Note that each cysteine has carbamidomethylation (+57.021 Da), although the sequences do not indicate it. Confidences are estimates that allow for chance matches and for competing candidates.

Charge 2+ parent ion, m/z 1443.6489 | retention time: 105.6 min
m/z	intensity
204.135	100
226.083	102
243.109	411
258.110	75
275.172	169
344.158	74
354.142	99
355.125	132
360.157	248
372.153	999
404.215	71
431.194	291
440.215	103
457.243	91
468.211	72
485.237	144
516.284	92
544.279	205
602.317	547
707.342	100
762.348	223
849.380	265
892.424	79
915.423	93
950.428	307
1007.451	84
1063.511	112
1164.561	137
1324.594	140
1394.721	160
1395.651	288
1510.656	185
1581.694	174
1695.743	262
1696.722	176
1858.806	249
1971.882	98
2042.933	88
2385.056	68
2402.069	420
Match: NGAEIPFDALYNADACTLTSCPTEAGK - secure, 99%
Theoretical neutral mass: 2885.2848 Da
Intensity explained: 87%
Backbone bonds with an ion: 19 of 26
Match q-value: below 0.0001
Observed mass: 2885.283 Da
Order not shown by the fragments: N1-A3, P6-D8, D14-A15, P22-T23, G26-K27
Fragment matches:
204.135	100	y2
226.083	102	b3-NH3
243.109	411	b3
258.110	75	int GAE
275.172	169	y3
344.158	74	a4
354.142	99	b4-H2O
355.125	132	b4-NH3
360.157	248	int PFD
372.153	999	b4
404.215	71	y4
431.194	291	int PFDA
440.215	103	unknown
457.243	91	a5
468.211	72	b5-NH3
485.237	144	b5
516.284	92	unknown
544.279	205	int PFDAL
602.317	547	y6
707.342	100	int PFDALY
762.348	223	y7
849.380	265	y8
892.424	79	unknown
915.423	93	b9
950.428	307	y9
1007.451	84	unknown
1063.511	112	y10
1164.561	137	y11
1324.594	140	y12
1394.721	160	unknown
1395.651	288	unknown
1510.656	185	y14
1581.694	174	y15
1695.743	262	y16
1696.722	176	unknown
1858.806	249	y17
1971.882	98	y18
2042.933	88	y19
2385.056	68	y22-NH3
2402.069	420	y22

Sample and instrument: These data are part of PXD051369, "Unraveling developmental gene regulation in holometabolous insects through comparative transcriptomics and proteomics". Species of origin: Bombyx mori. Experimental condition: material: whole animal; time: pupa, day 3 post-pupation; stage: pupa. Protease for the digest: trypsin. Mass spectrometer Orbitrap Exploris 480, fragmentation HCD.